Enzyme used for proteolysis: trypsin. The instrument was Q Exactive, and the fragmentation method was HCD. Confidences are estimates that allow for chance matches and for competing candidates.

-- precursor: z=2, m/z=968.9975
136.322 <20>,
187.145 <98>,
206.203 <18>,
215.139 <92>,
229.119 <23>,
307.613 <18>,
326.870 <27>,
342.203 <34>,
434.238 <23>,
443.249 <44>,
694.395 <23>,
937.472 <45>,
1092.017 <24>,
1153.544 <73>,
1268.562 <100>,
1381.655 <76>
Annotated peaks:
434.238: y4
694.395: y6 +LF
937.472: y8 +NE
1153.544: y10 +SE
1268.562: y11 +D
1381.655: y12 +L
215.139: b2 +TL
443.249: b4 +LD
187.145: a2
229.119: internal-LD
342.203: internal-LLD
Peptide call: TLLDLLDSENELFTASR [99%]
Matched intensity: 85%
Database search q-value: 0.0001
Measured neutral mass: 1935.980 Da